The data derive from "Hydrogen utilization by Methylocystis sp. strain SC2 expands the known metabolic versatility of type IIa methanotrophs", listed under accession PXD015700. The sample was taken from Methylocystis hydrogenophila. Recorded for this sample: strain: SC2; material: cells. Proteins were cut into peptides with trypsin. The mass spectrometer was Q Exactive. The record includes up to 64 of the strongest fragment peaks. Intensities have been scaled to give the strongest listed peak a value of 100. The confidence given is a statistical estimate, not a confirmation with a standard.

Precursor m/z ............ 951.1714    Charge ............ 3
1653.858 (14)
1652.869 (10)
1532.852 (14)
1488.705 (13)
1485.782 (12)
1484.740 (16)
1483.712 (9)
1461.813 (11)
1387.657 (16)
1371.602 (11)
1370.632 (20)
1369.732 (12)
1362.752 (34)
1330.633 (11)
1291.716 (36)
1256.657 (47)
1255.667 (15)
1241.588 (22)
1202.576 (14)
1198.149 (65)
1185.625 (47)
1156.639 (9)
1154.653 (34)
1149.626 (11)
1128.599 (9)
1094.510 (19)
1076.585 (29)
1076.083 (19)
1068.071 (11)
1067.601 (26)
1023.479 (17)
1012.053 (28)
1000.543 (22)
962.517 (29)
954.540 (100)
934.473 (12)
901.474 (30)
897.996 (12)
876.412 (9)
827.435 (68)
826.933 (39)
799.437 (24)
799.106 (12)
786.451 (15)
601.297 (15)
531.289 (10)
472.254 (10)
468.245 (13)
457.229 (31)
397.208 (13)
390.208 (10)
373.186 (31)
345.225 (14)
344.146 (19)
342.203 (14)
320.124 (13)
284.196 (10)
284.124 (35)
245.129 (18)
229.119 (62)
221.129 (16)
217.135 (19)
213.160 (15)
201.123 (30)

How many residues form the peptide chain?
Residue count: 26.

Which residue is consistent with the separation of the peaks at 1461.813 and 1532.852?
Observed difference: 71.039. Matching residue: alanine (A). Residue mass: 71.037.

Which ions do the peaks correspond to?
a2 at 201.123, int. PF-CO at 217.135, b2 at 229.119, int. PF at 245.129, b3 at 342.203, int. DLD at 344.146, int. PFQ at 373.186, b4 at 457.229, int. PFQV at 472.254, int. PFQVE at 601.297, y17++ at 897.996, y9 at 954.540, y18++ at 962.517, y19++ at 1012.053, y20++ at 1076.083, y20++ 13C at 1076.585, y21++ at 1149.626, y11 at 1154.653, y22++ at 1198.149, b10-H2O at 1202.576, y23++ at 1255.667, y12 at 1291.716, y13 at 1362.752, y25++ at 1369.732, y14 at 1461.813, y15 at 1532.852

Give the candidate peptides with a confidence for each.
* LDLDPFQVEYVAVAHSIPEANALAIR, secure

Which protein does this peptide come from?
Ribonuclease J (EHO51_00600, A0A3G8M2K1, Methylocystis rosea), residues 131 to 156.

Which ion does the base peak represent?
The ion y9 gives the peak at m/z 954.540; it corresponds to the last 9 residues (PEANALAIR), charge 1+.